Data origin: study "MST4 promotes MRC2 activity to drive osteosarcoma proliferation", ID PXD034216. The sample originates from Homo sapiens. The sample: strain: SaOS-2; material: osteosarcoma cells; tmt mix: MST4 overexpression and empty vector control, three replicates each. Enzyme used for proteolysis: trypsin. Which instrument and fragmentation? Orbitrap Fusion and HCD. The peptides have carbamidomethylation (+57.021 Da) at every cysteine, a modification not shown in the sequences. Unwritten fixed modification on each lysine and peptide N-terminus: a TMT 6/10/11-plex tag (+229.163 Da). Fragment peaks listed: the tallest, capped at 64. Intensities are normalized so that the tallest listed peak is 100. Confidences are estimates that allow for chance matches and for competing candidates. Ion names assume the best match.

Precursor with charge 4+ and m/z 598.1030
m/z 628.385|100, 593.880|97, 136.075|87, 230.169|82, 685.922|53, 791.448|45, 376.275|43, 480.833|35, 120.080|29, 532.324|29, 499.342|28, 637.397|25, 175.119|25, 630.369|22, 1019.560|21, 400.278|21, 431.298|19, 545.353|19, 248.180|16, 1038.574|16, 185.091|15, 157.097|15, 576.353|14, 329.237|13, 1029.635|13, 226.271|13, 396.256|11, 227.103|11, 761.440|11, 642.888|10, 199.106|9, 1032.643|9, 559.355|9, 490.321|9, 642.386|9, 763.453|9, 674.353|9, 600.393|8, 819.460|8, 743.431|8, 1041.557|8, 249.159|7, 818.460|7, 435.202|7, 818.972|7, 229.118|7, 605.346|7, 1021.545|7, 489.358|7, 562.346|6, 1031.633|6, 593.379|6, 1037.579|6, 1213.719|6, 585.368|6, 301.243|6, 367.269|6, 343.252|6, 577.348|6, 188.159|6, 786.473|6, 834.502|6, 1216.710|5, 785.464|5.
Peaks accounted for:
376.275: y(1)+
367.269: y(2)++
431.298: y(3)++
480.833: y(4)++
545.353: y(5)++
593.880: y(6)++
396.256: y(6)+++
637.397: y(7)++
685.922: y(8)++
743.431: y(9)++
329.237: b(1)+
400.278: b(2)+
499.342: b(3)+
628.385: b(4)+
791.448: b(5)+
1019.560: b(7)+
585.368: y(6)-NH3++
301.243: a(1)+
600.393: a(4)+
763.453: a(5)+
157.097: int. PS-CO
185.091: int. PS
199.106: int. PE-CO
227.103: int. PE
229.118: int. VE
136.075: imm. Y
230.169: cleaved tag
Possible identities: {"VAVEYLDPSPEVQKK": "99%"}
Modified residues: only the fixed ones | Precursor error: -1.8 ppm | Intensity explained: 68% | Bond coverage: 14 of 14 | Protein: Mitotic checkpoint protein BUB3 (BUB3, O43684) | Location: 203-217 | Species: Homo sapiens